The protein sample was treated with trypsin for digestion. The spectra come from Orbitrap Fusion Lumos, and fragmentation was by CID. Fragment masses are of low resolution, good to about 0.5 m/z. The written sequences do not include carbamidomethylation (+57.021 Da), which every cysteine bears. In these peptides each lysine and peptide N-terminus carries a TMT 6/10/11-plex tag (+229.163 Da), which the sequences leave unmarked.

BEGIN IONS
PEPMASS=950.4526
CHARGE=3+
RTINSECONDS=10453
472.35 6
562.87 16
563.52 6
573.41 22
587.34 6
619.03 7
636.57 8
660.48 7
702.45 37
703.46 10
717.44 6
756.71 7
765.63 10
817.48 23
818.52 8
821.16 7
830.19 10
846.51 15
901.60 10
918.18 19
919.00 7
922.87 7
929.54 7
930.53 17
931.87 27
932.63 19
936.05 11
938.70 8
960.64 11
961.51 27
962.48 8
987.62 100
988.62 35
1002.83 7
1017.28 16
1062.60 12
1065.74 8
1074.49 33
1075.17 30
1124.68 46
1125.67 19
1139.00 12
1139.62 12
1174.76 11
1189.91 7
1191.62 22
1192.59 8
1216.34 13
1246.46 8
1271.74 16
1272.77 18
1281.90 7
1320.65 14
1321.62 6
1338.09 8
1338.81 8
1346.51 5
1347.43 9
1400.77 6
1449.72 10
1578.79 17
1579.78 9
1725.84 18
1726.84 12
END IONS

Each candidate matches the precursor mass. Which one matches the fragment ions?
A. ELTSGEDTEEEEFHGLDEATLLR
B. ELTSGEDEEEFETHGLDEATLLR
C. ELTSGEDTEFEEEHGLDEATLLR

A fits best. Matched fragment ions of the b and y series: 34 for A, 24 for B and 29 for C.

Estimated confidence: very high
Assigned peaks:
- 472.35: b2
- 562.87: y10^2+
- 573.41: y5 or b3
- 636.57: y11^2+
- 660.48: b4
- 702.45: y6
- 703.46: y6 iso1
- 717.44: b5
- 765.63: y13^2+
- 817.48: y7
- 821.16: y14-H2O^2+
- 830.19: y14^2+
- 846.51: b6
- 922.87: b14-H2O^2+
- 930.53: y8
- 931.87: b14^2+
- 936.05: y16-H2O^2+
- 960.64: b15^2+
- 961.51: b7
- 962.48: b7 iso1
- 987.62: y9
- 988.62: y9 iso1
- 1002.83: y17^2+
- 1017.28: b16^2+
- 1062.60: b8
- 1065.74: b17-H2O^2+
- 1074.49: b17^2+
- 1124.68: y10
- 1125.67: y10 iso1
- 1139.00: y20^2+ or b18^2+
- 1174.76: b19^2+
- 1189.91: y21^2+
- 1191.62: b9
- 1192.59: b9 iso1
- 1216.34: b20-H2O^2+
- 1246.46: y22^2+
- 1271.74: y11
- 1272.77: b21-H2O^2+
- 1281.90: b21^2+
- 1320.65: b10
- 1321.62: b10 iso1
- 1338.09: b22^2+
- 1400.77: y12
- 1449.72: b11
- 1578.79: b12
- 1579.78: b12 iso1
- 1725.84: b13
- 1726.84: b13 iso1